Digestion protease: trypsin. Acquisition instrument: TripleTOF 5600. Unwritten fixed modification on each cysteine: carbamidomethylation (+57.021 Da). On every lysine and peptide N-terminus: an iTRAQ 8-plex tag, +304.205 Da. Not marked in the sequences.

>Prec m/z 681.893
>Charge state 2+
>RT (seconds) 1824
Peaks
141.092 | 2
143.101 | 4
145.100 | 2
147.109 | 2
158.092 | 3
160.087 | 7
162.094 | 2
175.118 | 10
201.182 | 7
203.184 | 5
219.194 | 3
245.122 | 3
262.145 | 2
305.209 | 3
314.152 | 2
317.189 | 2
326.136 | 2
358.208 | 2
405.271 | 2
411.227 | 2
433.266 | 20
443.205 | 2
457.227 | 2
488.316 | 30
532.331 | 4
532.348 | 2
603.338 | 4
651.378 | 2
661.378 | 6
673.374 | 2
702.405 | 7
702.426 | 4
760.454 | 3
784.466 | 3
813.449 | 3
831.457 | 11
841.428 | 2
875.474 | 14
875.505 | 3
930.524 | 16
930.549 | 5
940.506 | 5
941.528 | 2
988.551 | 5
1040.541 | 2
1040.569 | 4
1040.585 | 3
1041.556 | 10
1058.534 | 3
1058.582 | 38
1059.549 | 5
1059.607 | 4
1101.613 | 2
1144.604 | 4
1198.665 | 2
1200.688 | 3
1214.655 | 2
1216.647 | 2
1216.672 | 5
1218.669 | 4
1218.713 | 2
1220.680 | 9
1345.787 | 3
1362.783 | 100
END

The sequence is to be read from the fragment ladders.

For precursor m/z 681.893 and charge 2+: neutral mass 1361.771 Da.

y ions in order from the C-terminus, measured from water plus a proton (19.018):
y1 175.118: +156.100 = R
y2 262.145: +87.027 = S
y4 488.316: +226.171 = tentatively L/I + L/I
y5 603.338: +115.022 = D
y6 702.405: +99.067 = V
y7 831.457: +129.052 = E
y8 930.524: +99.067 = V
From: last y ion; to: whole peptide (MH+); difference: 432.25 = Q with the terminal +304.21

b ions, from the N-terminus, starting at a proton (1.007):
b1 433.266: +432.259 = Q with the terminal +304.21
b2 532.348: +99.082 = V
b3 661.378: +129.030 = E
b4 760.454: +99.076 = V
b5 875.474: +115.020 = D
b6 988.551: +113.077 = L/I
Gap between the last b ion and the whole peptide (MH+, less water): 356.22 = a gap, not read here

The complement of y 262.145 lies 113.09 from b 988.551: L/I

Peptide matched to the spectrum: QVEVDLLSR, computed mass 1361.782 Da. Note that the steps do not separate L from I.

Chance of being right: 99%
Identified fragments: 158.092 y1-17; 175.118 y1; 245.122 y2-17; 262.145 y2; 305.209 intact tag; 358.208 y3-17; 405.271 a1; 433.266 b1; 457.227 internal-EVDL; 488.316 y4; 532.348 b2; 603.338 y5; 661.378 b3; 673.374 prec-17^2; 702.405 y6; 760.454 b4; 813.449 y7-18; 831.457 y7; 875.474 b5; 930.524 y8; 988.551 b6; 1362.783 prec